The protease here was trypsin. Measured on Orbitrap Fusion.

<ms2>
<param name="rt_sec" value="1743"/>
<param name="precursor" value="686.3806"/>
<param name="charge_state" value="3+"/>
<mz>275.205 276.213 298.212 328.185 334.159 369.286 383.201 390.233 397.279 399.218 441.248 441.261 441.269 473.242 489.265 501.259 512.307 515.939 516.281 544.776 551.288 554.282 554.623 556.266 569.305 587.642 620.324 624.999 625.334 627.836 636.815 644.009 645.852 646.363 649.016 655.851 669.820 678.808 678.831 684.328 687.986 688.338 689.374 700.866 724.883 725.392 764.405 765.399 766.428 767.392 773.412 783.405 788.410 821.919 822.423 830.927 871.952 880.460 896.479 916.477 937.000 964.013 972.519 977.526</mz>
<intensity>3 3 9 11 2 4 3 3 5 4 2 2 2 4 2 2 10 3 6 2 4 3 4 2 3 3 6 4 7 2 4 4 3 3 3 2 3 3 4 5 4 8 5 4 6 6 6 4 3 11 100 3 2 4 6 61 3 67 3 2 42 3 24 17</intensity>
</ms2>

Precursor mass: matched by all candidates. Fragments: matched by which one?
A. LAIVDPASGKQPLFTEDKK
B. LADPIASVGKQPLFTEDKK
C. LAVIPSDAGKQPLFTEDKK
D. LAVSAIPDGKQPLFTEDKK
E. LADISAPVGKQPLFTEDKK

Option A, LAIVDPASGKQPLFTEDKK. Counting the matched b and y ions gives 17 for A, 9 for B, 11 for C, 9 for D and 9 for E.

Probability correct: 0.99
Peaks accounted for: 275.205: y2 | 298.212: b3 | 328.185: int. IVD | 369.286: a4 | 390.233: y3 | 397.279: b4 | 489.265: y8(2+) | 501.259: y4-H2O | 512.307: b5 | 544.776: y9-NH3(2+) | 569.305: int. PASGKQ | 620.324: y5 | 624.999: y17(3+) | 625.334: y17(3+)+i | 645.852: y11(2+) | 689.374: y12(2+) | 724.883: y13(2+) | 764.405: y14-H2O(2+) | 767.392: y6 | 773.412: y14(2+) | 821.919: y15-H2O(2+) | 822.423: y15-H2O(2+)+i | 830.927: y15(2+) | 871.952: y16-NH3(2+) | 880.460: y16(2+) | 937.000: y17(2+) | 964.013: y18-NH3(2+) | 972.519: y18(2+) | 977.526: y8